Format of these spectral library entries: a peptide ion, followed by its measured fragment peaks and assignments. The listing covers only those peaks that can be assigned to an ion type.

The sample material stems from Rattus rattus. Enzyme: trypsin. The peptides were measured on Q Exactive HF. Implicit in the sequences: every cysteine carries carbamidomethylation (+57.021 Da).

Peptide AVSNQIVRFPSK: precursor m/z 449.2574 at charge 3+
101.071 217 imm Q
112.087 120 imm R-17
120.081 170 imm F
129.102 387 y1-18
130.086 119 y1-17
143.118 999 a2
147.113 115 y1
171.113 121 b2
202.082 158 internal SN
228.183 65 internal VR-28
234.146 61 y2
243.109 93 internal NQ
256.177 83 internal VR
330.142 121 internal SNQ
331.198 67 y3
634.365 119 y5
733.430 199 y6
846.511 188 y7
974.570 110 y8
Confidence in the match: 0.99

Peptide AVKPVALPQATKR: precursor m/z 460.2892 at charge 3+
101.071 201 imm Q
143.118 558 a2
175.119 775 y1
268.167 889 internal PVA
303.214 157 y2
350.711 329 y6^2
396.262 431 b4
475.297 624 y4
603.355 340 y5
700.411 999 y6
884.525 358 y8
Confidence in the match: 0.99

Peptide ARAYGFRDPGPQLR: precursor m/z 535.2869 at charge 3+
112.086 179 imm R-17
120.081 324 imm F
136.075 150 imm Y
158.092 112 y1-17
175.119 435 y1
211.119 307 b2-17
226.117 118 internal PQ
228.144 88 b2
283.139 66 internal GPQ
334.198 77 y6^2
411.723 144 b7^2
469.237 543 b8^2
513.316 155 y4
519.267 108 b5
546.273 492 b10^2
570.336 170 y5
638.342 210 a6
644.830 129 y11-17^2
653.346 73 y11^2
658.830 179 b12^2
666.338 141 b6
667.389 999 y6
688.859 141 y12^2
920.436 118 b8-17
Confidence in the match: 0.99

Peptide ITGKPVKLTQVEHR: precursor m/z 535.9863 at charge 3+
175.119 704 y1
186.124 999 internal GK
187.143 522 a2
197.131 464 b2-18
215.139 260 b2
228.170 103 internal VK
230.113 105 internal TQ
287.172 145 internal TGK
312.178 908 y2
325.224 354 internal KPV
385.201 136 y6^2
438.310 144 internal PVKL
441.220 279 y3
496.788 123 y8-18^2
505.790 446 y8^2
540.291 338 y4
555.325 156 y9^2
603.853 515 y10^2
650.335 93 y5-18
668.346 451 y5
769.398 813 y6
865.453 159 y7-17
882.481 670 y7
1010.576 337 y8
1206.695 406 y10
Confidence in the match: 0.99